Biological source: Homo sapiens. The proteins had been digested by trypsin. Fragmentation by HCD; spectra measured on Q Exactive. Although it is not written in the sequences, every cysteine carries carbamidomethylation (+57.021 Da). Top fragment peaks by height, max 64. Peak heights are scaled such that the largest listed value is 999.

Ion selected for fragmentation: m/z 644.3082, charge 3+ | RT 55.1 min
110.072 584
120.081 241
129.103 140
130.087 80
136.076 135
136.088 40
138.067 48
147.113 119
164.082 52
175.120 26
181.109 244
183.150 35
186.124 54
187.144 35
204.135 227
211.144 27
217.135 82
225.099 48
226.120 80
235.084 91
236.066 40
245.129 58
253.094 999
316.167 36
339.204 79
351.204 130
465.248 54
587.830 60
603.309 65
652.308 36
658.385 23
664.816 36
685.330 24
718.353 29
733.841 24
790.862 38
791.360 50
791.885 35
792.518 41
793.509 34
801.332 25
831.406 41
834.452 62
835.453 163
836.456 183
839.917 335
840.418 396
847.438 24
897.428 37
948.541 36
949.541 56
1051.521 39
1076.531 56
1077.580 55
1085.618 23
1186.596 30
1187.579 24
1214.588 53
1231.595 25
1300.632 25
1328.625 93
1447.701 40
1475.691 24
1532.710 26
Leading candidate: HDPFAMRPFFGYNFGK
Match probability: 0.99
Modifications: none
Elemental formula: C93H123N23O21S
Monoisotopic mass: 1929.8985 Da
Bonds covered: 9 of 15
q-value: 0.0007
Taxon: Homo sapiens
Termini: one end was not made by the enzyme
Order taken from the database: P3-R7, P8-F10
Ions assigned:
110.072 584 imm. H
120.081 241 imm. F
129.103 140 y1-H2O+
130.087 80 y1-NH3+
136.076 135 imm. Y
136.088 40 unassigned
138.067 48 unassigned
147.113 119 y1+
164.082 52 unassigned
175.120 26 unassigned
181.109 244 unassigned
183.150 35 unassigned
186.124 54 y2-H2O+
187.144 35 unassigned
204.135 227 y2+
211.144 27 unassigned
217.135 82 int PF-CO
225.099 48 a2+
226.120 80 unassigned
235.084 91 b2-H2O+
236.066 40 unassigned
245.129 58 int PF
253.094 999 b2+
316.167 36 int PFA
339.204 79 unassigned
351.204 130 y3+
465.248 54 y4+
587.830 60 unassigned
603.309 65 int PFAMR
652.308 36 b11++
658.385 23 unassigned
664.816 36 unassigned
685.330 24 y6+
718.353 29 unassigned
733.841 24 b12++
790.862 38 b13++
791.360 50 b13++ isotope
791.885 35 unassigned
792.518 41 unassigned
793.509 34 unassigned
801.332 25 unassigned
831.406 41 y14-NH3++
834.452 62 unassigned
835.453 163 unassigned
836.456 183 unassigned
839.917 335 y14++
840.418 396 y14++ isotope
847.438 24 unassigned
897.428 37 y15++
948.541 36 unassigned
949.541 56 unassigned
1051.521 39 unassigned
1076.531 56 y9+
1077.580 55 unassigned
1085.618 23 unassigned
1186.596 30 unassigned
1187.579 24 unassigned
1214.588 53 unassigned
1231.595 25 unassigned
1300.632 25 unassigned
1328.625 93 unassigned
1447.701 40 unassigned
1475.691 24 unassigned
1532.710 26 unassigned